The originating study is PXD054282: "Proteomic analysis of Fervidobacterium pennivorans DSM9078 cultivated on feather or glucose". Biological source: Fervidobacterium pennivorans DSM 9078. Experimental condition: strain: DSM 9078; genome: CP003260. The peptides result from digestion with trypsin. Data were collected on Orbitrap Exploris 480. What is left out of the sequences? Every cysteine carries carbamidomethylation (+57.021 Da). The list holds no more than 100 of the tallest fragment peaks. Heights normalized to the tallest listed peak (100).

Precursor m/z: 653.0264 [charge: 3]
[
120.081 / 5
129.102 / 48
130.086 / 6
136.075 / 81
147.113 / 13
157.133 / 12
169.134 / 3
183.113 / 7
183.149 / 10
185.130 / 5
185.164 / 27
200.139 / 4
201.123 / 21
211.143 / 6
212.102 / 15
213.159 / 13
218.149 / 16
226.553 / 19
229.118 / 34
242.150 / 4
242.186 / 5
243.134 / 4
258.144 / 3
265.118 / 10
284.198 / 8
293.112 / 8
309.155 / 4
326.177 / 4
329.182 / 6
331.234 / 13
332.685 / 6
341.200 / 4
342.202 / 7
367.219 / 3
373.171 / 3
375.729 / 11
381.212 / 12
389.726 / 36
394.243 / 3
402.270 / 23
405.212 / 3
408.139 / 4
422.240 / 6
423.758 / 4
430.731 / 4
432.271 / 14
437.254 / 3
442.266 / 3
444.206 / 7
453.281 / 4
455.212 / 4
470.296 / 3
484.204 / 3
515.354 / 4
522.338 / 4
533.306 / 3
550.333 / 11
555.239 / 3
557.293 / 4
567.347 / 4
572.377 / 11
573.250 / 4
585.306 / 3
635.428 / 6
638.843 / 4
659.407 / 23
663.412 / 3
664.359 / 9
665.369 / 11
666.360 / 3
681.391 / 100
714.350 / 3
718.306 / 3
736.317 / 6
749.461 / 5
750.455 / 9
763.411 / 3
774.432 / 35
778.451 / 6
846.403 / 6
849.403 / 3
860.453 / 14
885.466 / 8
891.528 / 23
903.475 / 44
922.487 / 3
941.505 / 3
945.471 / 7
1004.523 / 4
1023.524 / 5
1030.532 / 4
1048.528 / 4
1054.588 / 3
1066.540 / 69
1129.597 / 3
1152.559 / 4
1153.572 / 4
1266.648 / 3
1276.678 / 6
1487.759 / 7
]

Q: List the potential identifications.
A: IDLKPNPLYEDSGIALAK (high)

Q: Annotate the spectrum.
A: y1-H2O = 129.102, y1-NH3 = 130.086, Y immonium = 136.075, y1 = 147.113, int. PL-CO = 183.149, y2-H2O = 200.139, a2 = 201.123, int. PL = 211.143, int. PN = 212.102, y2 = 218.149, b2 = 229.118, int. GIA = 242.150, int. LK = 242.186, int. SGI = 258.144, int. YE-CO = 265.118, int. YE = 293.112, int. PNP = 309.155, int. SGIA = 329.182, y3 = 331.234, b6-NH3(2+) = 332.685, b6(2+) = 341.200, b3 = 342.202, int. DSGI = 373.171, b7-NH3(2+) = 381.212, b7(2+) = 389.726, y4 = 402.270, int. YED = 408.139, int. PNPL = 422.240, int. LKPN = 453.281, b4 = 470.296, y5 = 515.354, b5 = 567.347, y6 = 572.377, int. PNPLY = 585.306, y12(2+) = 638.843, y7 = 659.407, b6-NH3 = 664.359, b6 = 681.391, y8 = 774.432, b7 = 778.451, y9-H2O = 885.466, b8 = 891.528, y9 = 903.475, y17(2+) = 922.487, y10-H2O = 1048.528, b9 = 1054.588, y10 = 1066.540, y12 = 1276.678, y14 = 1487.759

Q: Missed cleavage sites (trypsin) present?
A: None.